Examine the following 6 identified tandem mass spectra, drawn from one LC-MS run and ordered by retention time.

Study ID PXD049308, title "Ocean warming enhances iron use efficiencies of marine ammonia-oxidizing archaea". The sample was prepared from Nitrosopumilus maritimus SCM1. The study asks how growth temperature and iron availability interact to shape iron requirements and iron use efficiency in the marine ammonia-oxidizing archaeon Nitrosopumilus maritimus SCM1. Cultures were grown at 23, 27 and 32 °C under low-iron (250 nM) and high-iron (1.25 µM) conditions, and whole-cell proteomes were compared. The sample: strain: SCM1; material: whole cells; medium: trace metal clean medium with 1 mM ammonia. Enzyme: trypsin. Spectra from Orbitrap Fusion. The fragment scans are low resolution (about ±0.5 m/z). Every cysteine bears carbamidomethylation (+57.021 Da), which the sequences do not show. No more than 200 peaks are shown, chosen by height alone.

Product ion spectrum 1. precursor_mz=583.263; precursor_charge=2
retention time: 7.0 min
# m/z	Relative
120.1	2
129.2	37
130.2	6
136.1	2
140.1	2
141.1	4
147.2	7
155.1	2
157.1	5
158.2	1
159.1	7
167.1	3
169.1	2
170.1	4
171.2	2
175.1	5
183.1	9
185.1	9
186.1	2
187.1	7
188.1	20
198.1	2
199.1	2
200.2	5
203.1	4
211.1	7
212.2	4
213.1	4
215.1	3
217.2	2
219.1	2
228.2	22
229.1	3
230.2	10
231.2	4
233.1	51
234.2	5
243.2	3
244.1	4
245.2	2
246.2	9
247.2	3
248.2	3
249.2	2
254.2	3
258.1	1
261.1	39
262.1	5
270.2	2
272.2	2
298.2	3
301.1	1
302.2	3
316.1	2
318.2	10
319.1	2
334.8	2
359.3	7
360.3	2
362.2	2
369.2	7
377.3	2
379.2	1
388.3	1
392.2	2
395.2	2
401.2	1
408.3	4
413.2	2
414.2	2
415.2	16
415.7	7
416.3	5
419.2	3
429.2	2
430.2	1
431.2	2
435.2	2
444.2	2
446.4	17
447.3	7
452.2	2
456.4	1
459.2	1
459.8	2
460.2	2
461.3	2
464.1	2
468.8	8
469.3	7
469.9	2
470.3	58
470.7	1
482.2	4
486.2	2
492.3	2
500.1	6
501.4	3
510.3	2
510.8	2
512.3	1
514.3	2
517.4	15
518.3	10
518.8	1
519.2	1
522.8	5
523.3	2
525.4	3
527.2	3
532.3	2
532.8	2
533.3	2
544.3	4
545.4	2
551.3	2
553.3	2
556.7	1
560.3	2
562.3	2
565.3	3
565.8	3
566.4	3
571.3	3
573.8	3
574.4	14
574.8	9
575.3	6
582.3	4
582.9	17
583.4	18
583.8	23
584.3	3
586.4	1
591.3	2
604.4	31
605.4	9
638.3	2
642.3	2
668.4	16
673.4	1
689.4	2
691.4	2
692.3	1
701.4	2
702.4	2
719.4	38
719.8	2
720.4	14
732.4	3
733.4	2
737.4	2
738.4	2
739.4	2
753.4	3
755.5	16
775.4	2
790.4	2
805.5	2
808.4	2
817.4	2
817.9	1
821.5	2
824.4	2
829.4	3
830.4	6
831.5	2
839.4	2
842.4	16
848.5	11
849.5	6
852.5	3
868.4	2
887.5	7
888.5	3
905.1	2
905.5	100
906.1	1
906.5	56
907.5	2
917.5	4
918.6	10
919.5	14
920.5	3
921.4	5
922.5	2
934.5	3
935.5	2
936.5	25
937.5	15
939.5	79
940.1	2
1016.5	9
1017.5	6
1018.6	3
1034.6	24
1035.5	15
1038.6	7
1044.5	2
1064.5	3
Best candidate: MEGEDSASIAR (confidence 99%)
Elemental formula: C45H76N14O20S
Observed mass: 1164.511 Da
Assigned peaks: 905.5 [y9], 233.1 [a2], 261.1 [b2], 719.4 [y7], 604.4 [y6], 1034.6 [y10], 228.2 [y2-H2O], 446.4 [y4], 1035.5 [y10 isotope], 517.4 [y5], 574.4 [precursor-H2O++], 848.5 [y8], 318.2 [b3], 246.2 [y2], 1016.5 [y10-H2O], 605.4 [y6 isotope], 359.3 [y3], 887.5 [y9-H2O], 849.5 [y8 isotope], 830.4 [y8-H2O], 175.1 [y1], 243.2 [b2-H2O], 701.4 [y7-H2O], 562.3 [b5], 360.3 [y3 isotope]

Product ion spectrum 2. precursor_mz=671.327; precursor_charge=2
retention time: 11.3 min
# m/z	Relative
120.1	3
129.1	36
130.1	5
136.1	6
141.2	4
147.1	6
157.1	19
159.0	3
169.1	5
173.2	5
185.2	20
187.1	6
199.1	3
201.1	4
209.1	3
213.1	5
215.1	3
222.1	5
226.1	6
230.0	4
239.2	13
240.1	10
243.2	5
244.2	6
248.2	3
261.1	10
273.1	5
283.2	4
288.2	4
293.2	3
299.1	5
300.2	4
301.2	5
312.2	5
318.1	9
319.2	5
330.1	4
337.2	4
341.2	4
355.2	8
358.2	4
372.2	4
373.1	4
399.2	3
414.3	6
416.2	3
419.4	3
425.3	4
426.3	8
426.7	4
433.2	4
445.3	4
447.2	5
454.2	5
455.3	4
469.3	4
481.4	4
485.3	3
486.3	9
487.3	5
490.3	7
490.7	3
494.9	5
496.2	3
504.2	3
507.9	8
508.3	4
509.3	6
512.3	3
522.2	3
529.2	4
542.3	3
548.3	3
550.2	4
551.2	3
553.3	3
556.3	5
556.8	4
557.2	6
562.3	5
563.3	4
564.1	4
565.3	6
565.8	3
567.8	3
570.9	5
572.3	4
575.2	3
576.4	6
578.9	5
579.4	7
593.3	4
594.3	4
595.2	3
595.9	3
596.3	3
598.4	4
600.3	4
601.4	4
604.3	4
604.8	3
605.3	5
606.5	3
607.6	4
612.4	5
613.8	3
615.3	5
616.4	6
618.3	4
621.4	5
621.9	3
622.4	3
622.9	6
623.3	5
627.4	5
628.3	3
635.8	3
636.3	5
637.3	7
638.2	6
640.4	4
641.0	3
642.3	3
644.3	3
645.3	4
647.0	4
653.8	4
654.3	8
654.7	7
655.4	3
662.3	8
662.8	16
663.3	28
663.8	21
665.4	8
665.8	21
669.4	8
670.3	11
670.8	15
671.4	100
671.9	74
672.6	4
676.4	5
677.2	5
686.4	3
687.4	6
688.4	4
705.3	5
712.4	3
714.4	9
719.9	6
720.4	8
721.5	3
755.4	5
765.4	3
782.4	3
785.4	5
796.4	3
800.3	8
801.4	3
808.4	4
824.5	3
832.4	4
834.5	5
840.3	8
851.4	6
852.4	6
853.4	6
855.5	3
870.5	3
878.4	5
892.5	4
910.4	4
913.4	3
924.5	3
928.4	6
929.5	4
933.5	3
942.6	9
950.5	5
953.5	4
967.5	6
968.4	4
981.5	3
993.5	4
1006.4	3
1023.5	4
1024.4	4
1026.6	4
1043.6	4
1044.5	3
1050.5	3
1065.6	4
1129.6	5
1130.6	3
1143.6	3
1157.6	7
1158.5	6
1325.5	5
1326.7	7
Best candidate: ALNDKYFGNKGD (confidence 99%)
Elemental formula: C59H88N16O20
Observed mass: 1340.639 Da
Assigned peaks: 185.2 [b2], 157.1 [a2], 662.8 [precursor-H2O++], 800.3 [y7], 637.3 [y6], 1157.6 [y10], 490.3 [y5], 852.4 [b7], 1158.5 [y10 isotope], 136.1 [Imm-Y], 414.3 [b4], 928.4 [y8], 705.3 [b6], 299.1 [b3], 929.5 [y8 isotope], 433.2 [y4], 1043.6 [y9], 1023.5 [b9], 801.4 [y7 isotope], 542.3 [b5], 120.1 [Imm-F]

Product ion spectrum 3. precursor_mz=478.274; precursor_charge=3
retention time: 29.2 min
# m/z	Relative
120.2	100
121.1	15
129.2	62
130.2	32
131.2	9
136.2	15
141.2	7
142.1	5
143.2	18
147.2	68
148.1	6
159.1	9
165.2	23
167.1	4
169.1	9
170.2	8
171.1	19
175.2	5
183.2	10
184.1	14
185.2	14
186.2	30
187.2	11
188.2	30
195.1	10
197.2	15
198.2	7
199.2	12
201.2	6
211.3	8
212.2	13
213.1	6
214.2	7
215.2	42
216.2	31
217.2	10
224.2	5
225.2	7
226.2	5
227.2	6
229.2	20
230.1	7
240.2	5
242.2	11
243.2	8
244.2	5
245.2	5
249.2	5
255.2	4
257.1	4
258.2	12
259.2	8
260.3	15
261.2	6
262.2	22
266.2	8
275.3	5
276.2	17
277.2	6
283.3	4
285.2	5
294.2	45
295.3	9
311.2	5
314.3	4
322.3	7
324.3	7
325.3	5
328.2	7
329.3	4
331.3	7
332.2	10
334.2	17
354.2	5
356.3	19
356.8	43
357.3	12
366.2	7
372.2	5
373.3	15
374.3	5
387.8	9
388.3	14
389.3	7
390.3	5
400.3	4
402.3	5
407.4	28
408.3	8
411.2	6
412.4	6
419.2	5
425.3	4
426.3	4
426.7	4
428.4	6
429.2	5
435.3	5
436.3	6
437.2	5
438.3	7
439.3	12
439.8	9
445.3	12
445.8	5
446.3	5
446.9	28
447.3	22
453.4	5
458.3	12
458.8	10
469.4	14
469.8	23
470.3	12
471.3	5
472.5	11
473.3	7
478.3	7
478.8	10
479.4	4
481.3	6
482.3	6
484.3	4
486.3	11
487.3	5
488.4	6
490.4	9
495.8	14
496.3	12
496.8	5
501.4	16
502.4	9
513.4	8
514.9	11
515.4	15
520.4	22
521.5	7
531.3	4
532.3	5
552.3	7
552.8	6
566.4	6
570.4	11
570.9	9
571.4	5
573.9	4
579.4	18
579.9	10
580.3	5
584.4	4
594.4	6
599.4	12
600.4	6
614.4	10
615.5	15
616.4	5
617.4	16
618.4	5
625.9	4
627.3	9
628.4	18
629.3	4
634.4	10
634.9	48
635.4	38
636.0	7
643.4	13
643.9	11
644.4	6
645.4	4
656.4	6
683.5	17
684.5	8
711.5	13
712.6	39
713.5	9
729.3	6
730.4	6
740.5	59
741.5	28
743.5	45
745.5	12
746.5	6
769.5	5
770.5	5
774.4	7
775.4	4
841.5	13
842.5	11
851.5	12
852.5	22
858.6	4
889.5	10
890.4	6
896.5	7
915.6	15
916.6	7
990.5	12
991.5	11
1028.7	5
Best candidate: FQELGLKEDILK (confidence 99%)
Elemental formula: C66H109N15O20
Observed mass: 1431.800 Da
Assigned peaks: 120.2 [Imm-F], 147.2 [y1], 129.2 [y1-H2O], 579.4 [y10++], 276.2 [b2], 617.4 [y5], 373.3 [y3 or y6++], 260.3 [y2], 915.6 [y8], 643.4 [y11++], 745.5 [y6], 458.3 [y8++], 514.9 [y9++], 916.6 [y8 isotope], 746.5 [y6 isotope], 618.4 [y5 isotope], 1028.7 [y9], 858.6 [y7]

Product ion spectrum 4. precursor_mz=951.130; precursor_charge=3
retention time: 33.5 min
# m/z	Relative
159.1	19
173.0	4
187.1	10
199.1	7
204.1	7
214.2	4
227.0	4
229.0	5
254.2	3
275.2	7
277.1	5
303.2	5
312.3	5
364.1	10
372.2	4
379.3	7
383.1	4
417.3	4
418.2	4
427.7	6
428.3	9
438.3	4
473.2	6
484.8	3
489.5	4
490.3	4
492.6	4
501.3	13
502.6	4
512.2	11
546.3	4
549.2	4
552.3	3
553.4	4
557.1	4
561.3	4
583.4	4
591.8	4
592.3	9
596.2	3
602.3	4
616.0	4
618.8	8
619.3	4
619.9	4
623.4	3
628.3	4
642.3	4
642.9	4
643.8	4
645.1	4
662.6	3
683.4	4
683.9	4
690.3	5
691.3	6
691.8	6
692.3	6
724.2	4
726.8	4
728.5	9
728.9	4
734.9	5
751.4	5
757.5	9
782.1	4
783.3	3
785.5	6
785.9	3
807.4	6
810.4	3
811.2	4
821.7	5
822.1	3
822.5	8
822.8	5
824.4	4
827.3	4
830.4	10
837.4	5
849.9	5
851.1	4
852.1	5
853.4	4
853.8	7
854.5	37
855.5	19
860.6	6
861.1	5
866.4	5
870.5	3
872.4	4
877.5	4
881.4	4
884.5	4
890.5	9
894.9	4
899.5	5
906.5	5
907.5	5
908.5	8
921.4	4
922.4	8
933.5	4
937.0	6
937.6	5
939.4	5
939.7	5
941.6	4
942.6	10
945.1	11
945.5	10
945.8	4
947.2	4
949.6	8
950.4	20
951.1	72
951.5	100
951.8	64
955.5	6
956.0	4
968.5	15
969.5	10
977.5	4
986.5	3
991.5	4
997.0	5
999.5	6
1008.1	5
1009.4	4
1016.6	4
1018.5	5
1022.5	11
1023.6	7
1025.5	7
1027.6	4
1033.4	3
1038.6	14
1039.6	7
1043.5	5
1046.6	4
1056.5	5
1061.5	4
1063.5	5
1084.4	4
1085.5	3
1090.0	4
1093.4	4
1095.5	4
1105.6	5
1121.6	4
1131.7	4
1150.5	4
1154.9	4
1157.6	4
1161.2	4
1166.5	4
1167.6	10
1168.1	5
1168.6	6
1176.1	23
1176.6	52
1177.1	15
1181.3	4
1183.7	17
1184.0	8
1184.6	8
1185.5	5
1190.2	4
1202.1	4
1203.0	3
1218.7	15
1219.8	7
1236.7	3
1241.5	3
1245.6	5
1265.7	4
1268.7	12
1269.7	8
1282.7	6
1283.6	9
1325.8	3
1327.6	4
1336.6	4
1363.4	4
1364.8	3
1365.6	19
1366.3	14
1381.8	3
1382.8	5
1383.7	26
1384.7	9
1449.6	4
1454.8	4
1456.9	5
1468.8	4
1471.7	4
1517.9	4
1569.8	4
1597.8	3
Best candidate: [+42.0106]-SYAHPEVLVDTEWVSQNPPNENRK (confidence 99%)
Elemental formula: C125H187N35O42
Observed mass: 2850.368 Da
Assigned peaks: 854.5 [y7], 1383.7 [b12], 1176.1 [y20++], 855.5 [y7 isotope], 159.1 [Imm-W], 1365.6 [b12-H2O], 1183.7 [y10], 968.5 [y8], 1038.6 [b9], 501.3 [b4], 942.6 [b16++], 945.5 [precursor-H2O+++], 969.5 [y8 isotope], 364.1 [b3 or b6++], 1384.7 [b12 isotope], 757.5 [y6], 379.3 [y6++], 1039.6 [b9 isotope], 275.2 [b2-H2O], 1282.7 [y11], 785.5 [b13++], 999.5 [b17++], 849.9 [y14++], 734.9 [y12++], 303.2 [y2], 1468.8 [y12], 546.3 [y4], 1265.7 [y11-NH3], 417.3 [y3], 1569.8 [b13], 1236.7 [b11-H2O], 1597.8 [y13]

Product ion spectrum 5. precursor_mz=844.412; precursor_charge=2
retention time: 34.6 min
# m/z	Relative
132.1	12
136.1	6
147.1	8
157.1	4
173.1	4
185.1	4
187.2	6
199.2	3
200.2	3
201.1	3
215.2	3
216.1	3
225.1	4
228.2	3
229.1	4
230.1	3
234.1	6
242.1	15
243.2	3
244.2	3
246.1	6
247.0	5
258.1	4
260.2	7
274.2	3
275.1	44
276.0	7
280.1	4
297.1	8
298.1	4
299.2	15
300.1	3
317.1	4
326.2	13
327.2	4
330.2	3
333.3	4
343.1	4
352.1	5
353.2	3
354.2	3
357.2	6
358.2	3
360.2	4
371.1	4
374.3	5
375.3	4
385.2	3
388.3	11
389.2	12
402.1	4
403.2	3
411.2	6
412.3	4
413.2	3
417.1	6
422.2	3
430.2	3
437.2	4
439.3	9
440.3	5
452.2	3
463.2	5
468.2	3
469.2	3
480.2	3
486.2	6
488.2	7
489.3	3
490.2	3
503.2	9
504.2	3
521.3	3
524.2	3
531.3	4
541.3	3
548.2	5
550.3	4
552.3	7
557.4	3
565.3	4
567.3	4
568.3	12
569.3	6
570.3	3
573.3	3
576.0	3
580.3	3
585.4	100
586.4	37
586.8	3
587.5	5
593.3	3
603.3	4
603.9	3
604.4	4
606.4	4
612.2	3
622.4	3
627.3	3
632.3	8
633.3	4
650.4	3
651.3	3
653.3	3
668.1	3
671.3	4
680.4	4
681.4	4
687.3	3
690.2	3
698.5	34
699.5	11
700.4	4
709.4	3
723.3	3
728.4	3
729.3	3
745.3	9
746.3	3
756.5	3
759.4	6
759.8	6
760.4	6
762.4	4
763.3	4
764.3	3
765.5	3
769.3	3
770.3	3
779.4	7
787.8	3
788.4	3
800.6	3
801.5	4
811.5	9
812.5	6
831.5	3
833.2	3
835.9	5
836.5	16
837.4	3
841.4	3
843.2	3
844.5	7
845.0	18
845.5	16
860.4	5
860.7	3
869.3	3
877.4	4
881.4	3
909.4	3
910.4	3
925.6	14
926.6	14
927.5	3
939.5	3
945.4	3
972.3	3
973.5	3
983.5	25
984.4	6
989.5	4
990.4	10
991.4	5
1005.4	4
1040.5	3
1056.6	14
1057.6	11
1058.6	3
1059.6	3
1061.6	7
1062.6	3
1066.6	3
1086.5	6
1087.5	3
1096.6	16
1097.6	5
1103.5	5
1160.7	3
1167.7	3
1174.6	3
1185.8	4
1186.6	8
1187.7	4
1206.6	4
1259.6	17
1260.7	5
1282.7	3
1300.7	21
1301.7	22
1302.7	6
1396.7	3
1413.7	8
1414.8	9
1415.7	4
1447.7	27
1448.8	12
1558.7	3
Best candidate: NCLDEMNILPNNIK (confidence 99%)
Elemental formula: C70H118N20O24S2
Observed mass: 1686.809 Da
Assigned peaks: 585.4 [y5], 275.1 [b2], 586.4 [y5 isotope], 698.5 [y6], 1300.7 [y11], 925.6 [y8], 1056.6 [y9], 568.3 [y5-NH3], 388.3 [b3], 1057.6 [y9 isotope], 699.5 [y6 isotope], 990.4 [b8], 503.2 [b4], 811.5 [y7], 1414.8 [y12 isotope], 745.3 [b6-H2O], 1413.7 [y12], 632.3 [b5], 147.1 [y1], 260.2 [y2], 488.2 [y4], 486.2 [b4-NH3], 812.5 [y7 isotope], 1086.5 [b9-NH3], 357.2 [y3-NH3], 991.4 [b8 isotope], 374.3 [y3], 860.4 [b7-NH3], 1103.5 [b9], 258.1 [b2-NH3], 877.4 [b7], 1185.8 [y10], 633.3 [b5 isotope], 1087.5 [b9-NH3 isotope], 1282.7 [y11-H2O], 489.3 [y4 isotope], 1396.7 [y12-NH3], 504.2 [b4 isotope]

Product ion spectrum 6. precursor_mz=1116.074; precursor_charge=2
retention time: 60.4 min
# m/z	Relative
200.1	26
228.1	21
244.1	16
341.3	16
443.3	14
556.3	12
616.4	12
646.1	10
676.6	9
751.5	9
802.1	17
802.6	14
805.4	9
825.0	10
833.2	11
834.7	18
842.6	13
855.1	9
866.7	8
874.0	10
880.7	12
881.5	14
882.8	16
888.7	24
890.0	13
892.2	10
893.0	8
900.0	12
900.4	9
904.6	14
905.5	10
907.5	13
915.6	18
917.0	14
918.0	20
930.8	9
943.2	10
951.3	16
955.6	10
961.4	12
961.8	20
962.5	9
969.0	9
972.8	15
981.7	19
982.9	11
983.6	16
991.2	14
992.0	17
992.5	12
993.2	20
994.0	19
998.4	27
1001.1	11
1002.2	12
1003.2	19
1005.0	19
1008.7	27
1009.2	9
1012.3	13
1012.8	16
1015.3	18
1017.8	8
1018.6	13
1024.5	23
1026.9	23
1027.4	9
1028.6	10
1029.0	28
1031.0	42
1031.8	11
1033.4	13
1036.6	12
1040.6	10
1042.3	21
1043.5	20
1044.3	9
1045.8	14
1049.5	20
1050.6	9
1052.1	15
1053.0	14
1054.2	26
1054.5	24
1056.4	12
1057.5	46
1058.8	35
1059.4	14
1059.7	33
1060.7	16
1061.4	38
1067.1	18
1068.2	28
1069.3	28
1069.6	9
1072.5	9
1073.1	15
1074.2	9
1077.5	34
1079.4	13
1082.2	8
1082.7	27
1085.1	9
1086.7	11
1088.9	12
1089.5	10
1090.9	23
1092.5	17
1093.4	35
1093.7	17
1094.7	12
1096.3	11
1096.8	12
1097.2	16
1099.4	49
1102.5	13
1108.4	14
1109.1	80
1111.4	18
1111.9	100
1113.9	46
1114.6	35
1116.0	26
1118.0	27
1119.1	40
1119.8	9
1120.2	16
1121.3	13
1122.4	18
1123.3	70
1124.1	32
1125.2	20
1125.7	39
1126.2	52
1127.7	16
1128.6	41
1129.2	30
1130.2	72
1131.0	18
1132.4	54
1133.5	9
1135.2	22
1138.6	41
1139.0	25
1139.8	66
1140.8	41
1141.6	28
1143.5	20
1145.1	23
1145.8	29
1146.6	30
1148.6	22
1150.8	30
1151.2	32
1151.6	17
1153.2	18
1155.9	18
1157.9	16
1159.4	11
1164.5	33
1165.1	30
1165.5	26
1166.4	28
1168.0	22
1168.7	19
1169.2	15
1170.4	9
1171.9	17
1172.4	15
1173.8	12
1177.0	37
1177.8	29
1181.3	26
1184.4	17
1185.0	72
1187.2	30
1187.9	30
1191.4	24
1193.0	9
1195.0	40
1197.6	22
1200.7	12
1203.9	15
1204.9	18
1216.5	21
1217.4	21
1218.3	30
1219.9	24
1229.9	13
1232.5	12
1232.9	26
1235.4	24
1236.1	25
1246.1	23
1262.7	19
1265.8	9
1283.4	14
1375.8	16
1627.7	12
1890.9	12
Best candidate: NLIGTNNEIESMLWNELLK (confidence 90%)
Elemental formula: C98H159N25O32S
Observed mass: 2230.133 Da
Assigned peaks: 200.1 [a2], 228.1 [b2], 1262.7 [y10], 915.6 [y7], 1375.8 [y11], 341.3 [b3], 802.6 [y6], 616.4 [y5], 1890.9 [y16]